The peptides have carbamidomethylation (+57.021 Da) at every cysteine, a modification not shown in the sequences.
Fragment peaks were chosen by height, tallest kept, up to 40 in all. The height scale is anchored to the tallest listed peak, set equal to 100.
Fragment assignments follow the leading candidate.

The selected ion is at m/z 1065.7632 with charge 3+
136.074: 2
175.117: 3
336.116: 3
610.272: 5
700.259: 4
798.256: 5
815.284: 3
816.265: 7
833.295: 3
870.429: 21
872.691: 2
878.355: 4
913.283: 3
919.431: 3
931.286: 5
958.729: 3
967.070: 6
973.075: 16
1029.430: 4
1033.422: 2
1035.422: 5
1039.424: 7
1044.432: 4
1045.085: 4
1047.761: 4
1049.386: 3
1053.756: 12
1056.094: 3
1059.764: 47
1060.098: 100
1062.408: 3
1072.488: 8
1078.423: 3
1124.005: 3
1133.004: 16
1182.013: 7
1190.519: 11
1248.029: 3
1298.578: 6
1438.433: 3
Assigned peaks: 1060.098 p-NH3^3 | 1059.764 p-H2O^3 | 870.429 y_15^2 | 1133.004 y_19^2 | 973.075 y_25^3 | 1190.519 y_20^2 | 1072.488 y_9 | 1182.013 y_20-NH3^2 | 816.265 b_7 | 1298.578 y_11 | 931.286 b_8 | 798.256 b_7-H2O | 610.272 y_5 | 336.116 b_3 | 175.117 y_1 | 1438.433 b_12-H2O | 1124.005 y_19-H2O^2 | 919.431 y_16-NH3^2 | 913.283 b_8-H2O | 1248.029 y_21^2 | 1062.408 b_18^2 | 136.074 imm Y
Possible sequences: {"YDGVEVDDSYCDALTRPEPVHEFCAGR plus a calcium ion in place of two protons (+37.947 Da), site not determined": 0.40}
Observed mass: 3194.268 Da

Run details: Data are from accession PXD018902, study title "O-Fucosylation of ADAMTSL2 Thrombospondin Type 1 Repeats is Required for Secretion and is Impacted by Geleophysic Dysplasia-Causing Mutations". Source organism: Mus musculus. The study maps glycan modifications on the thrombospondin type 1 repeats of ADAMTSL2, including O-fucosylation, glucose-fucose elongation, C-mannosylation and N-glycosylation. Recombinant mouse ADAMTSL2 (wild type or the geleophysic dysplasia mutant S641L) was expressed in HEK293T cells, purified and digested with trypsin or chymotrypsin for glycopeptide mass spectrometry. Sample conditions: strain: HEK293T (expression host); material: purified recombinant ADAMTSL2-Myc-6xHis protein. Digestion enzyme: trypsin. Setup: Q Exactive, HCD.